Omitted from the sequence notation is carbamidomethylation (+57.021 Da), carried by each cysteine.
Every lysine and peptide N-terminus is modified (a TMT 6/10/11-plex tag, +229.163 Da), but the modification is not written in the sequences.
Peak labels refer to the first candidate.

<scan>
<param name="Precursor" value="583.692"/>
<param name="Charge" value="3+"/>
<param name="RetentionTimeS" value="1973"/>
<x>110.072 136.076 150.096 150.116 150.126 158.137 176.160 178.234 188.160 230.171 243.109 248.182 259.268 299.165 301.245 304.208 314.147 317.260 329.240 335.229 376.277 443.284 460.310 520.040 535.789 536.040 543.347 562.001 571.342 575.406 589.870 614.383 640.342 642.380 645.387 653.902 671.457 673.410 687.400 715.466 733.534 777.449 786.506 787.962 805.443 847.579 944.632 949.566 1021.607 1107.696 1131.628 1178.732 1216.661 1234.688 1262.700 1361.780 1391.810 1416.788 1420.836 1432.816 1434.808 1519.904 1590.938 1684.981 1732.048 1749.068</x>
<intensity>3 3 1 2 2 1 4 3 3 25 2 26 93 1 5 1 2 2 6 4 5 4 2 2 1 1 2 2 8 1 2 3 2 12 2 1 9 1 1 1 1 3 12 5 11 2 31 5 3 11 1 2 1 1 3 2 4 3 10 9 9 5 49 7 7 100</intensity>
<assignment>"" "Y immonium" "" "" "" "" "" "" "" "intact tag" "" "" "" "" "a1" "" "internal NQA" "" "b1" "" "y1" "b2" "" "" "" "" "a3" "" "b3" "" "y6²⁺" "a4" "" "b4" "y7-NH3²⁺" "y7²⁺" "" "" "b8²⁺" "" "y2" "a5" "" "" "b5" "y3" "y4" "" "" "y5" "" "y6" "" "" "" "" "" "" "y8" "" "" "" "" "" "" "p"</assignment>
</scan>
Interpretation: VNQAYPNKK
P(correct): 99%
Other possibilities: none
Modifications: only the fixed ones | Molecular formula: C71[13C]12H136N17[15N]3O20 | Bond coverage: 8 of 8 | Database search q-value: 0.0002 | Protein's organism: Bacillus subtilis | Neutral mass: 1748.054 Da | Order not shown by the fragments: none

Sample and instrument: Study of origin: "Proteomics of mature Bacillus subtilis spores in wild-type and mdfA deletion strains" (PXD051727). The sample is from Bacillus subtilis PY79. Recorded for this sample: strain: PY79; material: mature spores; extract: high pH reversed-phase peptide fraction; fraction: 7. Proteolysis was carried out with trypsin. MS used: Orbitrap Fusion.